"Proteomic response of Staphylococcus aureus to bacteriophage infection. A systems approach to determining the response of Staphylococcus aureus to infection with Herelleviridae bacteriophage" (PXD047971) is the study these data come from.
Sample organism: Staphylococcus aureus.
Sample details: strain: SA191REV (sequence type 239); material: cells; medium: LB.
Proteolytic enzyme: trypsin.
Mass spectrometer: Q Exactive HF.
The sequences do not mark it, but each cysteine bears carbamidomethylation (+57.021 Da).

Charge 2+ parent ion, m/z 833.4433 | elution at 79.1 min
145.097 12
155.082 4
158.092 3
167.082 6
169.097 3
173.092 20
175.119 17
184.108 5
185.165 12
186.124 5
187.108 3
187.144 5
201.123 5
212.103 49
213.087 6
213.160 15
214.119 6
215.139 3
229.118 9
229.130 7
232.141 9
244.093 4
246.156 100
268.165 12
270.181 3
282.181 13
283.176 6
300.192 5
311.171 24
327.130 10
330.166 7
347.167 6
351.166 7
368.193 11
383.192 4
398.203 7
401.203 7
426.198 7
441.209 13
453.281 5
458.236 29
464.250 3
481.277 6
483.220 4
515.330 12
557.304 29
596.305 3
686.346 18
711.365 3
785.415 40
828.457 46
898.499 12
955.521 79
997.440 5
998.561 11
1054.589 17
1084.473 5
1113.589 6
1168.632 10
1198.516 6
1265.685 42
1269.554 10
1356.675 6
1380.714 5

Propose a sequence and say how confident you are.
ATIDPNVGIVEVPDAR (secure, 99%)

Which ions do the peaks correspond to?
246.156 → y_2
955.521 → y_9
212.103 → int(PN)
1265.685 → y_12
785.415 → y_7
557.304 → y_5
458.236 → y_4
311.171 → int(PNV)
173.092 → b_2
686.346 → y_6
1054.589 → y_10
175.119 → y_1
213.160 → int(IV)
441.209 → y_4-NH3
145.097 → a_2
898.499 → y_8
185.165 → int(IV-CO)
268.165 → b_3-H2O
368.193 → int(PNVG)
327.130 → int(DPN)
1168.632 → y_11
229.118 → int(ID)
401.203 → b_4
229.130 → y_2-NH3
330.166 → int(TID)
426.198 → int(DPNV)
481.277 → int(PNVGI)
213.087 → int(DP)
214.119 → int(NV)
187.144 → int(TI-CO)
184.108 → int(PN-CO)
1380.714 → y_13
186.124 → int(NV-CO)
201.123 → int(ID-CO)
383.192 → b_4-H2O
155.082 → b_2-H2O
215.139 → int(TI)
270.181 → int(VGI)
158.092 → y_1-NH3
711.365 → b_7

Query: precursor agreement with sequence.
-0.8 ppm, based on a calculated m/z of 833.4440.

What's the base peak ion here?
That peak, m/z 246.156, is y_2: the last 2 residues (AR), charge 1+.